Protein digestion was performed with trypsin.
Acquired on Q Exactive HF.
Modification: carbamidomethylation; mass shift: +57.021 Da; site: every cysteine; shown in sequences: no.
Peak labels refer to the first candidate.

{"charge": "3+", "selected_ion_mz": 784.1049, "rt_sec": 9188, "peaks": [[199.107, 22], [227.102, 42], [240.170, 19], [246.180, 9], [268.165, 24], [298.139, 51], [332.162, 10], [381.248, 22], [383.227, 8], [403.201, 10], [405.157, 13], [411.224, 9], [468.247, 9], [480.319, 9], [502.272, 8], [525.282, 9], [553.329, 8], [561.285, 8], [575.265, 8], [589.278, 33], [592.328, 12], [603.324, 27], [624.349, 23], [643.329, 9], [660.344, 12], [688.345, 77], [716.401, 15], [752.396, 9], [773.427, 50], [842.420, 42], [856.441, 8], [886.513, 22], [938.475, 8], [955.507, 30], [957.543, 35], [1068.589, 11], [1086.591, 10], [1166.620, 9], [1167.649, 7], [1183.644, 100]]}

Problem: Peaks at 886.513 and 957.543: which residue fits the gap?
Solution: Taking the difference yields 71.030, in agreement with alanine (A), residue mass 71.037.

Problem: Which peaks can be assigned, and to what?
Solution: 246.180 y2 | 603.324 y5 | 716.401 y6 | 773.427 y7 | 886.513 y8 | 957.543 y9 | 1086.591 y10 | 1183.644 y11 | 592.328 y11^2 | 405.157 b3 | 589.278 b5 | 688.345 b6 | 842.420 b8 | 955.507 b9 | 1068.589 b10 | 1167.649 b11 | 1166.620 y11-17 | 525.282 b5-64 | 624.349 b6-64 | 561.285 a5 | 199.107 internal PE-28 | 227.102 internal PE | 268.165 internal AVP | 298.139 internal PEA | 332.162 internal AM(ox)L | 381.248 internal LAVP | 403.201 internal AM(ox)LA | 411.224 internal PEAL | 468.247 internal PEALG | 480.319 internal PGILV

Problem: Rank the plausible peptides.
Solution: WAM(ox)LAVPGILVPEALGLGNWVK
Estimated confidence: 99%

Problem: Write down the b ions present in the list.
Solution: b3, b5, b6, b8, b9, b10 and b11.

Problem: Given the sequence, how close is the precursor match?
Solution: The calculated value is m/z 784.1046, and the resulting error is +0.4 ppm.

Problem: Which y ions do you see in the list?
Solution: y2, y5, y6, y7, y8, y9, y10 and y11.